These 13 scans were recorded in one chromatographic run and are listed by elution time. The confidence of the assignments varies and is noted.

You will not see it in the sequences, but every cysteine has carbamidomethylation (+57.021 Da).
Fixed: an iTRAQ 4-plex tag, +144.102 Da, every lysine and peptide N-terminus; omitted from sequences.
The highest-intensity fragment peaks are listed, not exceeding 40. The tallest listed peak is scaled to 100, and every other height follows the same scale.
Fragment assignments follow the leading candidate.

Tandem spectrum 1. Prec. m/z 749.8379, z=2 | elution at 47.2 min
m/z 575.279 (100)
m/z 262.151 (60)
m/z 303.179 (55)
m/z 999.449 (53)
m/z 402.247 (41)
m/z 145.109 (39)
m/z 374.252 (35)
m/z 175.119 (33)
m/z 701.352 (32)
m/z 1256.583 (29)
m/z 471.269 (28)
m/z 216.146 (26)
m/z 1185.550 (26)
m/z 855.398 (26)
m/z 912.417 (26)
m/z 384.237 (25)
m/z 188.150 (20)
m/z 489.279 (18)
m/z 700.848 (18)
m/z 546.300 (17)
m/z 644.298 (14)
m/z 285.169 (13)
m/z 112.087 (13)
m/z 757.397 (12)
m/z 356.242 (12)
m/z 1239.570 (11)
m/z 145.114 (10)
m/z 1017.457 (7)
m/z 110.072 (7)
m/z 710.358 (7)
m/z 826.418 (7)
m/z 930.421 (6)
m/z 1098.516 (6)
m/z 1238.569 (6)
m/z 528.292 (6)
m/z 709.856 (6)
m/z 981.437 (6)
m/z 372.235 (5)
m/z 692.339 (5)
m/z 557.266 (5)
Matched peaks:
* 175.12 = y1 +R
* 262.15 = y2 +S
* 575.28 = y5 +PSE
* 216.15 = b1 +A
* 303.18 = b2 +S
* 402.25 = b3 +V
* 489.28 = b4 +S
* 546.30 = b5 +G
* 757.40 = b7 +PN
* 557.27 = y5-H2O
* 644.30 = y6-H3PO4
* 855.40 = y8-H3PO4
* 912.42 = y9-H3PO4
* 999.45 = y10-H3PO4
* 1098.52 = y11-H3PO4
* 1185.55 = y12-H3PO4
* 285.17 = b2-H2O
* 384.24 = b3-H2O
* 471.27 = b4-H2O
* 528.29 = b5-H2O
* 826.42 = b8-H3PO4
* 188.15 = a1
* 374.25 = a3
* 700.85 = precursor-H3PO4^2
* 112.09 = R-NH3 immonium
* 145.11 = tag ion
Candidates:
#1 ASVSGPNS[Phospho]PSESR - 98%
Modified residues: phosphorylation on S8 | Elemental formula: C54[13C]3H96N18[15N]O26P | Precursor mass error: +2.0 ppm | Backbone bonds with an ion: 9 of 12 | From protein: Probable E3 ubiquitin-protein ligase MID2 (Mid2, Q9QUS6) | Taxon: Mus musculus | Order not shown by the fragments: P6-N7, P9-E11

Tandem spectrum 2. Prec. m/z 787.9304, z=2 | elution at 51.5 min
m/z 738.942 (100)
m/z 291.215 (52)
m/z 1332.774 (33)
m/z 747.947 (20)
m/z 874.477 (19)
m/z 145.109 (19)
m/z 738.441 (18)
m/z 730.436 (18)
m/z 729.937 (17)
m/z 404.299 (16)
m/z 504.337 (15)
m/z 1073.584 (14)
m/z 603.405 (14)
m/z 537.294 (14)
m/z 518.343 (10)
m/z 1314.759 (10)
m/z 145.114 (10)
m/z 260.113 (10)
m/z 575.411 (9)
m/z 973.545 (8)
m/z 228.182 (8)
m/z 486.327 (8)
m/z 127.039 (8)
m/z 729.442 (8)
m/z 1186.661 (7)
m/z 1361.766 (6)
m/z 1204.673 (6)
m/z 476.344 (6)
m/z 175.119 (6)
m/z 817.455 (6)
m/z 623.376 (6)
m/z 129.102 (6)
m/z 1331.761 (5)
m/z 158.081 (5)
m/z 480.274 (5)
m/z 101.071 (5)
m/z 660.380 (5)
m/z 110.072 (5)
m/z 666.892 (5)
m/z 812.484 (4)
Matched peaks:
* 291.22 = y1 +K
* 404.30 = y2 +I
* 518.34 = y3 +N
* 504.34 = b2 +SK
* 603.41 = b3 +V
* 817.46 = y6-H3PO4
* 874.48 = y7-H3PO4
* 973.55 = y8-H3PO4
* 623.38 = y9-H3PO4^2
* 486.33 = b2-H2O
* 729.44 = b5-H3PO4
* 480.27 = b7-H3PO4^2
* 1073.58 = b8-H3PO4
* 537.29 = b8-H3PO4^2
* 1186.66 = b9-H3PO4
* 476.34 = a2
* 575.41 = a3
* 738.94 = precursor-H3PO4^2
* 145.11 = tag ion
Candidates:
#1 SKVGS[Phospho]TENIK - 65%
#2 SKVGST[Phospho]ENIK - 35%
From protein: Microtubule-associated protein 4 (Map4, P27546) | Taxon: Mus musculus

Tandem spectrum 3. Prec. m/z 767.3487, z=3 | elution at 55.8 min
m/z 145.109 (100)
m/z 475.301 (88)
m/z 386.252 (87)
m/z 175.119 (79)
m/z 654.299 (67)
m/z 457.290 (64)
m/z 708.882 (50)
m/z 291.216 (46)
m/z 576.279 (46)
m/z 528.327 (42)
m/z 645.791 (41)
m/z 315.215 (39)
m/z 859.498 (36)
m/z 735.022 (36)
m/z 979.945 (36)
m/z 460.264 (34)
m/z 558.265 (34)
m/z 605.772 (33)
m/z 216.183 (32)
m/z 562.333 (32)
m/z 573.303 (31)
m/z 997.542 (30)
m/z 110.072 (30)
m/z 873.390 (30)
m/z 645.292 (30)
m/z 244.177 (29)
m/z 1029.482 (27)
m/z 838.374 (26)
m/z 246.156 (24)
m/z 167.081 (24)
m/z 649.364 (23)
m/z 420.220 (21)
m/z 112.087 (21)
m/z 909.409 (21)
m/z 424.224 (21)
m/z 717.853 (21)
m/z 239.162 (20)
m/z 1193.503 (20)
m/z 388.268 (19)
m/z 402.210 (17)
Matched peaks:
* 175.12 = y1 +R
* 460.26 = y3 +RE
* 605.77 = y10^2
* 654.30 = y11^2 +P
* 244.18 = b1 +V
* 315.22 = b2 +A
* 386.25 = b3 +A
* 457.29 = b4 +A
* 528.33 = b5 +A
* 558.27 = y4-NH3
* 1193.50 = y10-NH3
* 645.29 = y11-H2O^2
* 645.79 = y11-NH3^2
* 873.39 = y17-H3PO4^2
* 979.95 = y20-H3PO4^2
* 216.18 = a1
* 110.07 = H immonium
* 112.09 = R-NH3 immonium
* 145.11 = tag ion
Candidates:
#1 VAAAAGSGPS[Phospho]PPCSPGHDRER - 55%
#2 VAAAAGS[Phospho]GPSPPCSPGHDRER - 30%
From protein: Phosphatidylinositol 4-kinase type 2-alpha (Pi4k2a, Q2TBE6) | Taxon: Mus musculus

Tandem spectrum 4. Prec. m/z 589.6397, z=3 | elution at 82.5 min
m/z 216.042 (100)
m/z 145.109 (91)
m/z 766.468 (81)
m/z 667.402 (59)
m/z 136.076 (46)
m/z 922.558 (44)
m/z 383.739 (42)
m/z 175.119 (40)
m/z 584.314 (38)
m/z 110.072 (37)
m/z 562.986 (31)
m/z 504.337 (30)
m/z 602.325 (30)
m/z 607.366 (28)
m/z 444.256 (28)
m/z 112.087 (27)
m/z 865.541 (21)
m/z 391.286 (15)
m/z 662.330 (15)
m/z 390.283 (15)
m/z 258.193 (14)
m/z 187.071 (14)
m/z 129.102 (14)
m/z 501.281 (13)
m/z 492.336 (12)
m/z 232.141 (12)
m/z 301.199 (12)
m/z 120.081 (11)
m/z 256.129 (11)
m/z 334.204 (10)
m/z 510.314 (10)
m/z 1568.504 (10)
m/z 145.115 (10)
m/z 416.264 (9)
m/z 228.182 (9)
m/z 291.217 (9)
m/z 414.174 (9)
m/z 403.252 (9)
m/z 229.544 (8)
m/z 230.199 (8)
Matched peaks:
* 175.12 = y1 +R
* 232.14 = y2 +G
* 504.34 = y3 +K
* 667.40 = y4 +Y
* 334.20 = y4^2
* 766.47 = y5 +V
* 383.74 = y5^2
* 865.54 = y6 +V
* 922.56 = y7 +G
* 662.33 = y10^2 +GTY[Phospho]
* 258.19 = b1 +I
* 444.26 = b3 +GE
* 501.28 = b4 +G
* 602.33 = b5 +T
* 584.31 = b5-H2O
* 230.20 = a1
* 416.26 = a3
* 187.07 = internal GE
* 112.09 = R-NH3 immonium
* 136.08 = Y immonium
* 216.04 = Y(ph) immonium
* 145.11 = tag ion
Candidates:
#1 IGEGTY[Phospho]GVVYKGR - 90%
#2 IGEGT[Phospho]YGVVYKGR - 5%
Modified residues: phosphorylation on Y6 | Elemental formula: C71[13C]6H124N19[15N]2O24P | Precursor mass error: -2.0 ppm | Backbone bonds with an ion: 11 of 12 | From protein: Cyclin-dependent kinase 1 (Cdk1, P11440) | Taxon: Mus musculus | Order not shown by the fragments: G2-E3

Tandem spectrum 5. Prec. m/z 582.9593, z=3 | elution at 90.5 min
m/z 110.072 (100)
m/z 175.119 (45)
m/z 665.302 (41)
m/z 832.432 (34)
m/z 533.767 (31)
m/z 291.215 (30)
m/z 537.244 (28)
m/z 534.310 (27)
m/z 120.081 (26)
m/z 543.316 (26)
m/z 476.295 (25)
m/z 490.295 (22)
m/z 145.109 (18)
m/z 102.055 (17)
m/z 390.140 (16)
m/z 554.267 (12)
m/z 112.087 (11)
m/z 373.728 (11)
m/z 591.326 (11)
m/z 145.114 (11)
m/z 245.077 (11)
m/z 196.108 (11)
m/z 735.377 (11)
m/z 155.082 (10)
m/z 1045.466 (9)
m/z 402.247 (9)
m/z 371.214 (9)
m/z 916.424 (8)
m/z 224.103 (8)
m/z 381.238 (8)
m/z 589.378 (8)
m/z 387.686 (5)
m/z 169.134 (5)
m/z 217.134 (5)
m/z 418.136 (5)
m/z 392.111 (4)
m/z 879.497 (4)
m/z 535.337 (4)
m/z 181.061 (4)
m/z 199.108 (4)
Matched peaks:
* 175.12 = y1 +R
* 591.33 = y5
* 735.38 = y7 +GS
* 832.43 = y8 +P
* 537.24 = b3 +YND
* 665.30 = b4 +Q
* 155.08 = internal PG
* 110.07 = H immonium
* 112.09 = R-NH3 immonium
* 120.08 = F immonium
* 145.11 = tag ion
Candidates:
#1 YNDQHIPGSPFTAR - 75%

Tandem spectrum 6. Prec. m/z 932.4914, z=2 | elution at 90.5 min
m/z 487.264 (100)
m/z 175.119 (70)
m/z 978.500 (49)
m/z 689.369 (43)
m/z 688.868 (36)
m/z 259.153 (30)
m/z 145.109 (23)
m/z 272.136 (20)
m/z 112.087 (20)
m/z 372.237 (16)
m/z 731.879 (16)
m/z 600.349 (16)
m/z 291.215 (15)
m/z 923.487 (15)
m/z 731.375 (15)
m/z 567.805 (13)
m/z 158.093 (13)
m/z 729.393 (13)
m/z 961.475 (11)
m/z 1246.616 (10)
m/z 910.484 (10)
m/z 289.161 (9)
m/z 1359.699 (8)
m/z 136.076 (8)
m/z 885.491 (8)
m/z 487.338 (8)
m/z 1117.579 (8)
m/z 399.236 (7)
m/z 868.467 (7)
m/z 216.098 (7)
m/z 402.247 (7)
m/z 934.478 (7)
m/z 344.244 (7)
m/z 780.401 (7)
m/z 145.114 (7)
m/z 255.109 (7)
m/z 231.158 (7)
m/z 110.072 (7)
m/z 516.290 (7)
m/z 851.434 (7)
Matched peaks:
* 175.12 = y1 +R
* 289.16 = y2 +N
* 402.25 = y3 +L
* 516.29 = y4 +N
* 780.40 = y6 +YT
* 978.50 = y8 +PT
* 567.81 = y9^2 +R
* 688.87 = y11^2 +IE
* 259.15 = b1 +N
* 372.24 = b2 +L
* 487.26 = b3 +D
* 600.35 = b4 +I
* 729.39 = b5 +E
* 885.49 = b6 +R
* 731.38 = b11^2
* 158.09 = y1-NH3
* 272.14 = y2-NH3
* 961.48 = y8-NH3
* 1117.58 = y9-NH3
* 1246.62 = y10-NH3
* 1359.70 = y11-NH3
* 868.47 = b6-NH3
* 231.16 = a1
* 344.24 = a2
* 923.49 = precursor-NH3^2
* 216.10 = internal TN
* 399.24 = internal IER
* 112.09 = R-NH3 immonium
* 136.08 = Y immonium
* 145.11 = tag ion
* 689.37 = y11^2 M+1
* 731.88 = b11^2 M+1
Candidates:
#1 NLDIERPTYTNLNR isolated at M+1 - 90%
Modified residues: only the fixed ones | Elemental formula: C77[13C]3H131N24[15N]O26 | Backbone bonds with an ion: 11 of 13 | Order not shown by the fragments: P7-T8, Y9-T10

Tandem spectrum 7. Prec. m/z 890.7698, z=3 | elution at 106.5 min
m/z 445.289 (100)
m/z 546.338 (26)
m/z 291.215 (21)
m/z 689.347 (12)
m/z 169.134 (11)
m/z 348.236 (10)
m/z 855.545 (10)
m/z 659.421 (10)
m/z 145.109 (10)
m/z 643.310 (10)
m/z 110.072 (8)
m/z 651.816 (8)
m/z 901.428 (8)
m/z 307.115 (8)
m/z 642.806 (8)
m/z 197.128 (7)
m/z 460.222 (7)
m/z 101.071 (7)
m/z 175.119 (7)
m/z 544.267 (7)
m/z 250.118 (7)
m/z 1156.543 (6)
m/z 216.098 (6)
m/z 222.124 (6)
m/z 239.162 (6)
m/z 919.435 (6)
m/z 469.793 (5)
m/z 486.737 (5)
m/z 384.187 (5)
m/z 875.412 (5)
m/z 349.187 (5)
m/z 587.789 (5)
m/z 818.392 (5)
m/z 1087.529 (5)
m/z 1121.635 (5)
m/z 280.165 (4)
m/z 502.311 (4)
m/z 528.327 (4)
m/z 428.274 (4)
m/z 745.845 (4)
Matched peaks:
* 291.22 = y1 +K
* 348.24 = y2 +G
* 445.29 = y3 +P
* 546.34 = y4 +T
* 659.42 = y5 +L
* 855.55 = y7 +PV
* 428.27 = y7^2
* 689.35 = b4
* 818.39 = b5 +E
* 919.44 = b6 +T
* 460.22 = b6^2
* 1087.53 = b8 +PA
* 544.27 = b8^2
* 587.79 = b9^2 +S
* 651.82 = b10^2 +Q
* 745.85 = b12^2 +MG
* 528.33 = y4-H2O
* 469.79 = y8-H3PO4^2
* 901.43 = b6-H2O
* 1156.54 = b9-H2O
* 642.81 = b10-H2O^2
* 169.13 = internal PV-CO
* 197.13 = internal PV
* 216.10 = internal SQ
* 384.19 = internal PASQ
* 101.07 = Q immonium
* 145.11 = tag ion
* 643.31 = b10-H2O^2 M+1
Candidates:
#1 SRWDETPASQMGGST[Phospho]PVLTPGK - 80%
#2 SRWDETPASQMGGS[Phospho]TPVLTPGK - 15%
From protein: Splicing factor 3B subunit 1 (Sf3b1, Q99NB9) | Taxon: Mus musculus

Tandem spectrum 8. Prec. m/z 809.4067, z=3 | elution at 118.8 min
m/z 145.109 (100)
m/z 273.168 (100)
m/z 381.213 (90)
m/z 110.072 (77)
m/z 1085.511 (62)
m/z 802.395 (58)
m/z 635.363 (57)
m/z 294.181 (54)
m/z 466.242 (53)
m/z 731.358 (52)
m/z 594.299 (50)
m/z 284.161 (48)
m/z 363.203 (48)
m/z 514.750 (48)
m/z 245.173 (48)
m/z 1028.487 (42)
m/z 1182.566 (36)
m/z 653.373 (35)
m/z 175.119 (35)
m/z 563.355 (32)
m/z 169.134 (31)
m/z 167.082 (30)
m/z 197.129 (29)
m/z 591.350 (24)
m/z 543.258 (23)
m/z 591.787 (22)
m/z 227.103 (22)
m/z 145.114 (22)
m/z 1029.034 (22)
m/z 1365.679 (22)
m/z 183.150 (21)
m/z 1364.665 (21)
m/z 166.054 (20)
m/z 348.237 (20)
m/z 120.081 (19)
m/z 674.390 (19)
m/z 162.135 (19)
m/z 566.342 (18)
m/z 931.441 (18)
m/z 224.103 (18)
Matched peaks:
* 175.12 = y1 +R
* 466.24 = y4 +GFS
* 594.30 = y5 +Q
* 731.36 = y6 +H
* 802.40 = y7 +A
* 931.44 = y8 +E
* 1028.49 = y9 +P
* 514.75 = y9^2
* 1085.51 = y10 +G
* 543.26 = y10^2
* 1182.57 = y11 +P
* 591.79 = y11^2
* 273.17 = b1 +Q
* 566.34 = b4 +PPV
* 653.37 = b5 +S
* 1364.67 = y13-H3PO4
* 635.36 = b5-H2O
* 245.17 = a1
* 169.13 = internal PV-CO
* 197.13 = internal PV
* 227.10 = internal PE
* 284.16 = internal PVS
* 294.18 = internal PPV
* 381.21 = internal PPVS
* 591.35 = internal PPVSPL
* 110.07 = H immonium
* 120.08 = F immonium
* 145.11 = tag ion
* 1365.68 = y13-H3PO4 M+1
Candidates:
#1 QPPVSPLTLS[Phospho]PGPEAHQGFSR - 60%
#2 QPPVS[Phospho]PLTLSPGPEAHQGFSR - 25%
#3 QPPVSPLT[Phospho]LSPGPEAHQGFSR - 15%
From protein: CREB-regulated transcription coactivator 3 (Crtc3, Q91X84) | Taxon: Mus musculus

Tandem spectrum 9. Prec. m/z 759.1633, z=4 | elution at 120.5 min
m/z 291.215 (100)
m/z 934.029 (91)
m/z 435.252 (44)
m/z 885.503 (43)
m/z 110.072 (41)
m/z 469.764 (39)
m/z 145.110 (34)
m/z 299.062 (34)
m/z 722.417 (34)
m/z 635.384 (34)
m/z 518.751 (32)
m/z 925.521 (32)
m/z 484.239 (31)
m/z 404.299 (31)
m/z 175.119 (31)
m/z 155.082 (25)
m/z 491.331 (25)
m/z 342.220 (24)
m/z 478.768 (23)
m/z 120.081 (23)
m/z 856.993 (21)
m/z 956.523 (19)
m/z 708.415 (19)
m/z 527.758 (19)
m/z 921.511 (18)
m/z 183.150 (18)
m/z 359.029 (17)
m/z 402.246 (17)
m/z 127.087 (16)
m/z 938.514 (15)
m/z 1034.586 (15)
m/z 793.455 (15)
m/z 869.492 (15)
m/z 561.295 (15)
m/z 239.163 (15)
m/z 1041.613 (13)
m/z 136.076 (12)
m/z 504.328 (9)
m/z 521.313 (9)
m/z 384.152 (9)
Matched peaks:
* 291.22 = y1 +K
* 404.30 = y2 +L
* 491.33 = y3 +S
* 635.38 = y5 +GS
* 722.42 = y6 +S
* 793.46 = y7 +A
* 921.51 = y9 +GA
* 708.42 = y13^2
* 856.99 = y16^2 +PIS
* 885.50 = y17^2 +G
* 934.03 = y18^2 +P
* 484.24 = b7^2
* 527.76 = b8^2 +S
* 925.52 = y18-NH3^2
* 342.22 = b5-H3PO4^2
* 869.49 = b7-H3PO4
* 435.25 = b7-H3PO4^2
* 956.52 = b8-H3PO4
* 478.77 = b8-H3PO4^2
* 518.75 = b8-H2O^2
* 127.09 = internal PG-CO
* 155.08 = internal PG
* 145.11 = tag ion
Candidates:
#1 LLRSS[Phospho]ADSLPGPISRQPLGAASGSSLK - 65%
#2 LLRS[Phospho]SADSLPGPISRQPLGAASGSSLK - 35%
From protein: Nuclear receptor coactivator 5 (Ncoa5, Q91W39) | Taxon: Mus musculus

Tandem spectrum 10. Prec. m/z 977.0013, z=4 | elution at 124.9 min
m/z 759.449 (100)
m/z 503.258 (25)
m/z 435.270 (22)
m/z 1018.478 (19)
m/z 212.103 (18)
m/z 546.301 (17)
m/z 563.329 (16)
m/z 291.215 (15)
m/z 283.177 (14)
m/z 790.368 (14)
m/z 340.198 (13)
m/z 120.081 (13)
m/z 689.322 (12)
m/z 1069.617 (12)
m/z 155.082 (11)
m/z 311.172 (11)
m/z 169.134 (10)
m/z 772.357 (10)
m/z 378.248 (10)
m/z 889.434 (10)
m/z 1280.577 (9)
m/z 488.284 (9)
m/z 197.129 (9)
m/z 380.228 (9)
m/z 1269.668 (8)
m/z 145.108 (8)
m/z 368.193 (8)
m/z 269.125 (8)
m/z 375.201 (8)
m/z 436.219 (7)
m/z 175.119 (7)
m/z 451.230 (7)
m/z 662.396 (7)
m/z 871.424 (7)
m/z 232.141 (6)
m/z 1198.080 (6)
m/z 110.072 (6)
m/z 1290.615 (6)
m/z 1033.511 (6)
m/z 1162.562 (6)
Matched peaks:
* 291.22 = y1 +K
* 378.25 = y2 +S
* 435.27 = y3 +G
* 563.33 = y4 +Q
* 662.40 = y5 +V
* 759.45 = y6 +P
* 380.23 = y6^2
* 1069.62 = y10
* 232.14 = b1 +S
* 503.26 = b4 +VGD
* 689.32 = b6 +GE
* 790.37 = b7 +T
* 889.43 = b8 +V
* 1018.48 = b9 +E
* 1280.58 = b11 +FD
* 1033.51 = b17^2
* 546.30 = y4-NH3
* 772.36 = b7-H2O
* 871.42 = b8-H2O
* 155.08 = internal GP
* 169.13 = internal VP-CO
* 197.13 = internal VP
* 212.10 = internal GPG
* 269.13 = internal GPGG
* 311.17 = internal PGGV
* 120.08 = F immonium
* 145.11 = tag ion
Candidates:
#1 SVGDGETVEFDVVEGEKGAEAANVTGPGGVPVQGSK - 90%
Modified residues: only the fixed ones | Elemental formula: C159[13C]9H270N43[15N]3O60 | Precursor mass error: +1.5 ppm | Backbone bonds with an ion: 15 of 35 | From protein: Y-box-binding protein 1 (Ybx1, P62960) | Taxon: Mus musculus | Order not shown by the fragments: V2-D4, G5-E6, F10-D11, V12-K17, G18-G26, P27-V30

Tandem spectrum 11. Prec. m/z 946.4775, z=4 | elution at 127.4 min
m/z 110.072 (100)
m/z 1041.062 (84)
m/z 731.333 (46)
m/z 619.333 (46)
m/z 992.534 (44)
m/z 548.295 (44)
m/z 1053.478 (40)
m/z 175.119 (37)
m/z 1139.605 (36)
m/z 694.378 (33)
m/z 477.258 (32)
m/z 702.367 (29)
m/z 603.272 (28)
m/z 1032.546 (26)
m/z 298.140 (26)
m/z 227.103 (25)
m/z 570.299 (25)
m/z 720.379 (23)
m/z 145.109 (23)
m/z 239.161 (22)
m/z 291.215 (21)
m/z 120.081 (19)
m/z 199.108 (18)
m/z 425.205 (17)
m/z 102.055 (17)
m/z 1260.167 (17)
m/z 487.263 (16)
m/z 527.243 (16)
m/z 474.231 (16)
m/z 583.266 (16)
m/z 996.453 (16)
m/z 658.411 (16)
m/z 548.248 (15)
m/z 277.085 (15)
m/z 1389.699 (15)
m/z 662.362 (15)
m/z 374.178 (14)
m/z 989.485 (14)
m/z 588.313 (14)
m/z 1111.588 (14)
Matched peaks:
* 175.12 = y1 +R
* 658.41 = y4 +PNK
* 992.53 = y17^2
* 1041.06 = y18^2 +P
* 694.38 = y18^3
* 477.26 = b3 +FGQ
* 548.30 = b4 +A
* 619.33 = b5 +A
* 720.38 = b6 +T
* 996.45 = b8 +M[Oxidation]E
* 1053.48 = b9 +G
* 1032.55 = y18-NH3^2
* 1139.61 = y21-H3PO4^2
* 1260.17 = y24-H3PO4^2
* 702.37 = b6-H2O
* 989.49 = b9-CH4SO
* 1389.70 = b13-H2O
* 277.09 = internal M[Oxidation]E
* 102.06 = E immonium
* 120.08 = F immonium
* 145.11 = tag ion
Candidates:
#1 FGQAATM[Oxidation]EGIGAIGGT[Phospho]PPAFNRPAPGAEFAPNKR - 90%
Modified residues: oxidation on M7 and phosphorylation on T16 | Elemental formula: C159[13C]6H257N46[15N]2O50PS | Precursor mass error: +4.4 ppm | Backbone bonds with an ion: 10 of 33 | From protein: Non-POU domain-containing octamer-binding protein (Nono, Q99K48) | Taxon: Mus musculus | Order not shown by the fragments: F1-Q3, M7-E8, I10-T16, P18-A30, P31-K33

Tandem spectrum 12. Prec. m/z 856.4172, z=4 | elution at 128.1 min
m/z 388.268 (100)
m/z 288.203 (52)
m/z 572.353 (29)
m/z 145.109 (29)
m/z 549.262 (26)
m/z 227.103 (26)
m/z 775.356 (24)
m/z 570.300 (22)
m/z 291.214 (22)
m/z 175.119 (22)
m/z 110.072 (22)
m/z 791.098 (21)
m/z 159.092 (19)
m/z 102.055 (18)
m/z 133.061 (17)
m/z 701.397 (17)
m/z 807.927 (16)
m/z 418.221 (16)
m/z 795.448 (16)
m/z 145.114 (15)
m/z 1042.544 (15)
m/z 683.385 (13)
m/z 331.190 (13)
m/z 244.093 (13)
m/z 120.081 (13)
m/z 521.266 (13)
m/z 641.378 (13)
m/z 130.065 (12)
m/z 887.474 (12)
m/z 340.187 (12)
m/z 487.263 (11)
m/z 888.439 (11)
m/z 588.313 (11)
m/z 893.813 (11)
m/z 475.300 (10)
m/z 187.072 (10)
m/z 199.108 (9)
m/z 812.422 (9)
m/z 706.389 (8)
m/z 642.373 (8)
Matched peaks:
* 291.21 = y1 +K
* 388.27 = y2 +P
* 475.30 = y3 +S
* 572.35 = y4 +P
* 331.19 = b1 +W
* 418.22 = b2 +S
* 549.26 = b3 +M
* 775.36 = b5 +PE
* 888.44 = b6 +L
* 641.38 = y5-H3PO4
* 795.45 = y7-H3PO4
* 521.27 = a3
* 199.11 = internal PE-CO
* 227.10 = internal PE
* 244.09 = internal EN
* 340.19 = internal PEL
* 102.06 = E immonium
* 159.09 = W immonium
* 145.11 = tag ion
Candidates:
#1 WSMPELAEVEENKKMS[Phospho]QPGS[Phospho]PSPK - 90%
Modified residues: phosphorylation on S16 and phosphorylation on S20 | Elemental formula: C132[13C]12H234N34[15N]4O49P2S2 | Precursor mass error: +6.1 ppm | Backbone bonds with an ion: 9 of 23 | From protein: Chromodomain-helicase-DNA-binding protein 4 (Chd4, Q6PDQ2) | Taxon: Mus musculus | Order not shown by the fragments: P4-E5, A7-S20

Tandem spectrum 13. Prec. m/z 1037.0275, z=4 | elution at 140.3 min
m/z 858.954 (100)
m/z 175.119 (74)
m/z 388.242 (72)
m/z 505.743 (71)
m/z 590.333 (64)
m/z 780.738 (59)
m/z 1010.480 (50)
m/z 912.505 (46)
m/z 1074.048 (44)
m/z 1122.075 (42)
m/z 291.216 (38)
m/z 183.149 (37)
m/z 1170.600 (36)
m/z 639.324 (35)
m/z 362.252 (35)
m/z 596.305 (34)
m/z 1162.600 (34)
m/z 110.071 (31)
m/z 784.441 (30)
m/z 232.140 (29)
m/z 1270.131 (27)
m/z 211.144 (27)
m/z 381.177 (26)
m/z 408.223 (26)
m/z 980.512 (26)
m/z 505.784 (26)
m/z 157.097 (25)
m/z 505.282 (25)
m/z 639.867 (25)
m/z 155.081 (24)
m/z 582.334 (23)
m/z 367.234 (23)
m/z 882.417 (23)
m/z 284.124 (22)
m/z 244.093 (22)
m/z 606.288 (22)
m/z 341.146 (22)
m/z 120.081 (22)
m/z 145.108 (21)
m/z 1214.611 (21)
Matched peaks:
* 175.12 = y1 +R
* 388.24 = y3 +GR
* 858.95 = y16^2
* 980.51 = y19^2 +GSV
* 1122.08 = y22^2 +PGE
* 1170.60 = y23^2 +P
* 780.74 = y23^3
* 882.42 = b6
* 1010.48 = b8 +GA
* 505.74 = b8^2
* 639.32 = b11^2 +PIG
* 784.44 = b6-H3PO4
* 912.51 = b8-H3PO4
* 505.28 = b9-H3PO4^2
* 590.33 = b11-H3PO4^2
* 639.87 = b12-H3PO4^2
* 155.08 = internal PG
* 157.10 = internal GV
* 183.15 = internal PI-CO
* 211.14 = internal PI
* 244.09 = internal DQ
* 284.12 = internal PGE
* 341.15 = internal DGAP
* 367.23 = internal PIGV
* 381.18 = internal PPGE
* 408.22 = internal PGPGV
* 145.11 = tag ion
* 505.78 = b9-H3PO4^2 M+1
Candidates:
#1 VSRS[Phospho]LDGAPIGVVDQSPPGEGSVPGPGVISYTTIQDGRR - 50%
#2 VS[Phospho]RSLDGAPIGVVDQSPPGEGSVPGPGVISYTTIQDGRR - 40%
From protein: Band 4.1-like protein 2 (Epb41l2, O70318) | Taxon: Mus musculus

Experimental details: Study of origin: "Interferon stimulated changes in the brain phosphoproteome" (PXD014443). The sample was sourced from Mus musculus. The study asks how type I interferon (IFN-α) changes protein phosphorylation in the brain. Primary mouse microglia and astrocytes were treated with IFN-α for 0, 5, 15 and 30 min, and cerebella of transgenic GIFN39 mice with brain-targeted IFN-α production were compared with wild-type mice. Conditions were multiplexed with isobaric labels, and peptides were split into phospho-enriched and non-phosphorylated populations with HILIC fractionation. Sample details: material: primary astrocytes; extract: singly phosphorylated peptides; fraction: 2. Digestion enzyme: trypsin. Data were collected on Q Exactive.